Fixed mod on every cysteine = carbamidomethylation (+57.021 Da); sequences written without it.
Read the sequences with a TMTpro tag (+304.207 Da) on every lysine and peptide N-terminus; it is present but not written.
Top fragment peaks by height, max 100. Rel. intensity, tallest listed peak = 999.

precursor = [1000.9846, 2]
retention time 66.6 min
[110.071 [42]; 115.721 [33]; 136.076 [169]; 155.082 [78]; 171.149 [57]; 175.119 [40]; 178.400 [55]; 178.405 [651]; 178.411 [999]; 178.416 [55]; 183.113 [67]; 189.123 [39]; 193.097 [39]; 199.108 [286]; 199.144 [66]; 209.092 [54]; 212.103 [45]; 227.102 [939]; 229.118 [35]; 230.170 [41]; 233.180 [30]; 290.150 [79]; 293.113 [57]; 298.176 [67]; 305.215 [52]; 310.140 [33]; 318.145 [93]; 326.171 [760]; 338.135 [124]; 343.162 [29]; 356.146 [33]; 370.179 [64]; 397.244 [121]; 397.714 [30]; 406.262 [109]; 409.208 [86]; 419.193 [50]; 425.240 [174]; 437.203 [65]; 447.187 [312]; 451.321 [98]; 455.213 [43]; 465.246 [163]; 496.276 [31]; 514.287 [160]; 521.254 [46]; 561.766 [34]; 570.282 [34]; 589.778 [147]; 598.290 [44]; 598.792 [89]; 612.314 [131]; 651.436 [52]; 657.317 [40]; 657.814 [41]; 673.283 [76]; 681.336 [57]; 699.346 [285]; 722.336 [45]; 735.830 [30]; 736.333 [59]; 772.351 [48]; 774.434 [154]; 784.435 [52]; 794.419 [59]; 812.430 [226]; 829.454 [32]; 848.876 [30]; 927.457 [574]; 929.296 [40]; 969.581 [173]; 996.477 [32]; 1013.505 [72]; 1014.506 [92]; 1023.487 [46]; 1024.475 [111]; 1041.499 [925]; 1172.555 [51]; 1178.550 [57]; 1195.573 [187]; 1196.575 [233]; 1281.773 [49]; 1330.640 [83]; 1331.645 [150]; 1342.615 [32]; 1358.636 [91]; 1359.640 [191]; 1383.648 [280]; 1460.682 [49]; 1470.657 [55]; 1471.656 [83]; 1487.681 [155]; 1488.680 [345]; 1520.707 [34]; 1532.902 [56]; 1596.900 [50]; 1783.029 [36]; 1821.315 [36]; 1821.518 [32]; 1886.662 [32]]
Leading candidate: CFSIDNPGYEPEVVA [99%]
Modified residues: only the fixed ones; Formula: C83[13C]7H134N18[15N]2O29S; Calculated monoisotopic mass: 1999.9522 Da; Precursor error: +1.2 ppm; Share of listed intensity explained: 45%; Source protein: WD repeat-containing protein 1 (WDR1, O75083); Residues: 438-452; Observed mass: 1999.955 Da; Specificity: one end was not made by the enzyme
Fragment ions: 1041.499 [b6], 326.171 [internal-PEV], 927.457 [b5], 447.187 [internal-PGYE], 699.346 [b3], 1196.575 [b8 iso1], 812.430 [b4], 1195.573 [b8], 425.240 [internal-PEVV], 136.076 [imm(Y)], 465.246 [b1], 514.287 [y5], 1487.681 [b10], 612.314 [b2], 338.135 [internal-EPE-H2O], 1024.475 [b6-NH3], 318.145 [internal-PGY], 1358.636 [b9], 1330.640 [a9], 1471.656 [b10-NH3 iso1], 673.283 [internal-PGYEPE], 1013.505 [a6], 794.419 [b4-H2O], 681.336 [b3-H2O], 1178.550 [b8-NH3], 1470.657 [b10-NH3], 784.435 [a4], 305.215 [whole tag], 1023.487 [b6-H2O], 455.213 [internal-EPEV], 189.123 [y2], 356.146 [internal-EPE], 496.276 [y5-H2O], 343.162 [internal-IDN]

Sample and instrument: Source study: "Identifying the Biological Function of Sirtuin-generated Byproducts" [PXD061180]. The sample was sourced from Homo sapiens. Experimental condition: strain: HCT116; material: cell lysate; extract: soluble fraction after 48-58 °C heat gradient; multiplexed treatments: water control, O-acetyl-ADP-ribose, ADP-ribose, nicotinamide, NAD, AMP (1 mM each). Peptides were generated by digestion with trypsin. The instrument in this experiment was Orbitrap Fusion Lumos; ions were fragmented by HCD.